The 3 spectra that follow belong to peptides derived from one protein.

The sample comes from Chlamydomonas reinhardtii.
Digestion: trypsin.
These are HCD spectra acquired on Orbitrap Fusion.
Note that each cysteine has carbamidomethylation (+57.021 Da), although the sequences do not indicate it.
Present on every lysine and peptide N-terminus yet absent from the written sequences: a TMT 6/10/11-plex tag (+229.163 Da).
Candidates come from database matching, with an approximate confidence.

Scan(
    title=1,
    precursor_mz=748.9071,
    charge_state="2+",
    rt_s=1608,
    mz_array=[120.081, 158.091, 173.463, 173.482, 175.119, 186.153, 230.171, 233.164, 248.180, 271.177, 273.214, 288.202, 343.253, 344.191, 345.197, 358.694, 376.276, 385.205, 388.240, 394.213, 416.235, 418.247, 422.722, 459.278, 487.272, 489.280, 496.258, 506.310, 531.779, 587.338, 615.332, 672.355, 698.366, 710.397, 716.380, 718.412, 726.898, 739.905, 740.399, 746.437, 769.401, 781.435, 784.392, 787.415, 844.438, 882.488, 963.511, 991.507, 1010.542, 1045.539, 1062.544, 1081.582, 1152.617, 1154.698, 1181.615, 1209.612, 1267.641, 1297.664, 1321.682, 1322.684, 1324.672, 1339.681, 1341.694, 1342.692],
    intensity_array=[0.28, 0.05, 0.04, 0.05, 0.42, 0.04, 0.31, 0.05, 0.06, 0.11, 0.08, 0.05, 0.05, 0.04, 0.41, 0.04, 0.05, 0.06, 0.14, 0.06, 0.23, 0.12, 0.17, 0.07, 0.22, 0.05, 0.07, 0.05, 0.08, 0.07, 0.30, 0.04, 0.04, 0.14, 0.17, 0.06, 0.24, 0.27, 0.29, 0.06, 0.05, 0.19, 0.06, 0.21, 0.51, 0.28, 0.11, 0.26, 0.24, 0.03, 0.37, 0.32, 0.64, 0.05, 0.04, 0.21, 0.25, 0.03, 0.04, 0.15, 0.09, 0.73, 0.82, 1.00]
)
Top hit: DAAQTAGFAFLR
Confidence in the match: 0.99
Interpreted peaks:
- imm F, 120.081
- y_1-17, 158.091
- y_1, 175.119
- whole tag, 230.171
- y_2-17, 271.177
- y_2, 288.202
- b_1, 345.197
- a_2, 388.240
- b_2, 416.235
- y_3-17, 418.247
- a_3, 459.278
- b_3, 487.272
- y_4-17, 489.280
- y_4, 506.310
- a_4, 587.338
- b_4, 615.332
- b_5-18, 698.366
- y_6, 710.397
- b_5, 716.380
- p-18(2+), 739.905
- p-17(2+), 740.399
- b_6-18, 769.401
- y_7, 781.435
- b_6, 787.415
- b_7, 844.438
- y_8, 882.488
- a_8, 963.511
- b_8, 991.507
- y_9, 1010.542
- b_9, 1062.544
- y_10, 1081.582
- y_11, 1152.617
- a_10, 1181.615
- b_10, 1209.612

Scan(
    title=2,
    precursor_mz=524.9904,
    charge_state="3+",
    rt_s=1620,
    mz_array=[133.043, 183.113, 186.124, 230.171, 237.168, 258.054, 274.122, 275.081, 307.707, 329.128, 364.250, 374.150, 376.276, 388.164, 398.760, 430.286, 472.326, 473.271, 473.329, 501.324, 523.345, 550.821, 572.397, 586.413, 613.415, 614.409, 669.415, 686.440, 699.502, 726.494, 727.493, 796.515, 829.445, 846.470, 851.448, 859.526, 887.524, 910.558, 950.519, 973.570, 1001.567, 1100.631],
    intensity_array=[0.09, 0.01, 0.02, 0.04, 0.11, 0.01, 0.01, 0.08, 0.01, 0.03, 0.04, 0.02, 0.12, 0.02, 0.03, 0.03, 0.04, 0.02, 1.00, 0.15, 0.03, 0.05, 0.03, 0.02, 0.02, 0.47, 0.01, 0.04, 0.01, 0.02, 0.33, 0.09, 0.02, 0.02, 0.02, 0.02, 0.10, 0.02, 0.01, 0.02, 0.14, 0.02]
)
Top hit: TVALLCNVPK
Confidence in the match: 0.99
Interpreted peaks:
- imm C(cam), 133.043
- whole tag, 230.171
- y_2(2+), 237.168
- internal-LC, 274.122
- internal-CN, 275.081
- internal-CNV, 374.150
- y_1, 376.276
- internal-LCN, 388.164
- b_2, 430.286
- y_2, 473.329
- b_3, 501.324
- y_3, 572.397
- a_4, 586.413
- b_4, 614.409
- y_4-17, 669.415
- y_4, 686.440
- a_5, 699.502
- b_5, 727.493
- y_5-17, 829.445
- y_5, 846.470
- a_6, 859.526
- b_6, 887.524
- a_7, 973.570
- b_7, 1001.567
- b_8, 1100.631

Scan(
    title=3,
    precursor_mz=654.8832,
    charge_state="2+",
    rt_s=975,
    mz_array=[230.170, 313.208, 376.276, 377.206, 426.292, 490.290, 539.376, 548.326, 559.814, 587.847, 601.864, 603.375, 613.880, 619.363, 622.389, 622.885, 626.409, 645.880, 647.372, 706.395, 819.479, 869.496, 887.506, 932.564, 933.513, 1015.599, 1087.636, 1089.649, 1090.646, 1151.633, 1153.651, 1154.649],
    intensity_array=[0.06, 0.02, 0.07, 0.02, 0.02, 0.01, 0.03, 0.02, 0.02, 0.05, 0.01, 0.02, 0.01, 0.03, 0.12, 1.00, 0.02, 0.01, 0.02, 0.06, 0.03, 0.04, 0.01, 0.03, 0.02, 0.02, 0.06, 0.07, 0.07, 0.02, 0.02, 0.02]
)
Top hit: M(+15.99)LLSAGDK
Confidence in the match: 0.99
Interpreted peaks:
- whole tag, 230.170
- y_1, 376.276
- b_1, 377.206
- b_2-64, 426.292
- b_2, 490.290
- b_3-64, 539.376
- y_3, 548.326
- b_3, 603.375
- y_4, 619.363
- p-64(2+), 622.885
- b_4-64, 626.409
- p-18(2+), 645.880
- y_5, 706.395
- y_6, 819.479
- b_7-64, 869.496
- y_7, 932.564

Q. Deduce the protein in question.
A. Uncharacterized protein (CHLRE_05g233050v5, A8JG73).

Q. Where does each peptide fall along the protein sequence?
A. MLLSAGDK (72-79), TVALLCNVPK (80-89), DAAQTAGFAFLR (144-155).

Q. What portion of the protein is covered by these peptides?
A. 30 out of 180 residues (17%).